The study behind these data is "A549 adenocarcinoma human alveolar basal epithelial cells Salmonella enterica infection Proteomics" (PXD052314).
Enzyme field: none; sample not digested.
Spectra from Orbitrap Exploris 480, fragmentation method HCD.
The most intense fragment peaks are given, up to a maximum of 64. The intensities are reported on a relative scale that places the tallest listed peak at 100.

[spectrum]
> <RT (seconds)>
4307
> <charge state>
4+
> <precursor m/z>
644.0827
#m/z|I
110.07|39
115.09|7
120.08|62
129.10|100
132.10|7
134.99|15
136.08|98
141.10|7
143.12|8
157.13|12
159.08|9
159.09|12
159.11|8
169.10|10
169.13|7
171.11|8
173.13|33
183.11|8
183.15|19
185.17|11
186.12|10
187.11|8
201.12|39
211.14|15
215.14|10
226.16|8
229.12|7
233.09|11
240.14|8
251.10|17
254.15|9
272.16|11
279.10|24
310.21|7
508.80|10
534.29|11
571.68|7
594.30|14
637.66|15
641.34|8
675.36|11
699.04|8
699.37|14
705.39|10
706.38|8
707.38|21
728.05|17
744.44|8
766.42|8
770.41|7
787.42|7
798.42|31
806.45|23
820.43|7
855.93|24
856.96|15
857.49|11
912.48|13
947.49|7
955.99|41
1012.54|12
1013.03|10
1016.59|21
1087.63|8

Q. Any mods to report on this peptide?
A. None to report.

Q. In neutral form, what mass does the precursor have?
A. M = (m/z − 1.00728) × 4 = 2572.302 Da.

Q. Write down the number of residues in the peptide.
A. The peptide is 23 residues long.

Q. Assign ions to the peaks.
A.
  534.29 y9^2+
  641.34 y11^2+ +VD
  705.39 y12^2+ +K
  798.42 y14^2+ +GE
  855.93 y15^2+ +D
  912.48 y16^2+ +L
  955.99 y17^2+ +S
  637.66 y17^3+
  1012.54 y18^2+ +I
  675.36 y18^3+
  699.04 y19^3+ +A
  728.05 y20^3+ +S
  279.10 b2 +YD
  171.11 y2-H2O
  251.10 a2
  159.08 internal-SA
  173.13 internal-LS-CO
  183.11 internal-LS-H2O
  201.12 internal-LS
  229.12 internal-DL
  254.15 internal-LSA-H2O
  272.16 internal-LSA
  120.08 imm F
  136.08 imm Y
  699.37 y19^3+ iso1

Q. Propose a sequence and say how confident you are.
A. YDLSAISLDGEKVDFNTFRGRAV
Assignment confidence: confident, 99%

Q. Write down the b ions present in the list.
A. b2.

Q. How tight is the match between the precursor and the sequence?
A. Theoretical m/z 644.0803; mass error +3.7 ppm.